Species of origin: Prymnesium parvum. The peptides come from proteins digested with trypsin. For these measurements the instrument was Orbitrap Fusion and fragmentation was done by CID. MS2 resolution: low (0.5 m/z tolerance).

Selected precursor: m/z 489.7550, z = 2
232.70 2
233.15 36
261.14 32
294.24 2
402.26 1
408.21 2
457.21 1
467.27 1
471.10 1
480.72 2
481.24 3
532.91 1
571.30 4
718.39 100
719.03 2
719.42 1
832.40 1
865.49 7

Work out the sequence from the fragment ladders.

From precursor m/z 489.7550 and charge 2+, the neutral mass comes to 977.495 Da.

The y-ion series, read from the C-terminus, with a start of 19.018 (water plus a proton):
y2 294.24: +275.22 = perhaps C(+57.02) + D, or F + K/Q, or K/Q + M(+15.99) (order unknown)
y3 457.21: +162.97 = Y
y4 571.30: +114.09 = N
y5 718.39: +147.09 = F
y6 865.49: +147.10 = F
Beyond the last y ion, up to the whole peptide (MH+): 113.01 = L/I

b ions read from the N-terminal end; the starting point is a proton (1.007):
b2 261.14: +260.13 = perhaps E + M, or F + L/I, or L/I + M(+15.99), or P + Y (order unknown)
b3 408.21: +147.07 = F
b ion 832.40: +424.19 = an unresolved gap
From the last b ion up to MH+ less water: 128.09 = K/Q

From b 832.40, y 294.24 and the neutral mass: 147.13 = F

Sequence matched: LFFNYFK (theoretical mass 977.501 Da). Note that the steps do not separate L from I or K from Q.

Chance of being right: 99%
Annotation:
* 233.15 = a2
* 261.14 = b2
* 294.24 = y2
* 408.21 = b3
* 457.21 = y3
* 571.30 = y4
* 718.39 = y5
* 832.40 = b6
* 865.49 = y6